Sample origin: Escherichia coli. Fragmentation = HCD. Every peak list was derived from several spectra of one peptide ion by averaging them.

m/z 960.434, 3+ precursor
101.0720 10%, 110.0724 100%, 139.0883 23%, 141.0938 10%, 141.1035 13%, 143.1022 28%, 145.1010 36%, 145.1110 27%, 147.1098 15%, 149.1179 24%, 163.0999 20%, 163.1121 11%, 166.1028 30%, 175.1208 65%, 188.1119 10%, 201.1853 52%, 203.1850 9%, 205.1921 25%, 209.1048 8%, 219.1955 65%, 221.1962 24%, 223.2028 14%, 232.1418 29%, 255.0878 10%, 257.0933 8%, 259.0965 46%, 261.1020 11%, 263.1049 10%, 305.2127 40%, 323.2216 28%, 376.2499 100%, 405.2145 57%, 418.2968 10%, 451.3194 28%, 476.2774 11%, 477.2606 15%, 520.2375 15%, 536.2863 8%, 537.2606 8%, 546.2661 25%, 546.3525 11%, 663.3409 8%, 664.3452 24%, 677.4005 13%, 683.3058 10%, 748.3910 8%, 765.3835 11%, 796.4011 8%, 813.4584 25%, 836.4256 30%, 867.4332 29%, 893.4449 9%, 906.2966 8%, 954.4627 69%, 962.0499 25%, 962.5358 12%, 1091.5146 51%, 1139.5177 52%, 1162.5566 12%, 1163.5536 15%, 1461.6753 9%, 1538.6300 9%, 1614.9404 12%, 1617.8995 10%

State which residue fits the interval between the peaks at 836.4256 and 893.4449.
gap=57.0193; residue=glycine (G); residue mass=57.0215

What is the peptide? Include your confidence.
(+304.21)-AC(+57.02)QTAGMDFDSTQAHSALYDTER
Confidence: almost certain

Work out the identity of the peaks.
  101.0720 imm. Q
  110.0724 imm. H
  175.1208 y1
  209.1048 int(AH)
  263.1049 int(DF)
  305.2127 intact tag
  376.2499 b1
  405.2145 y3
  520.2375 y4
  536.2863 b2
  537.2606 y9-H2O²⁺
  546.2661 y9²⁺
  664.3452 b3
  683.3058 y5
  765.3835 b4
  796.4011 y6
  836.4256 b5
  867.4332 y7
  893.4449 b6
  954.4627 y8
  1091.5146 y9
  1139.5177 b8
  1162.5566 y10
  1163.5536 y10 isotope
  1461.6753 y13-NH3

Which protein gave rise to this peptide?
Ribonuclease T (rnt, P30014), residues 167 to 189.

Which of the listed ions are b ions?
b1, b2, b3, b4, b5, b6 and b8.

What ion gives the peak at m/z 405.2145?
m/z 405.2145 is identified as y3, representing the last 3 residues (TER), charge 1+.

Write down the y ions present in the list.
y1, y3, y4, y5, y6, y7, y8, y9 and y10.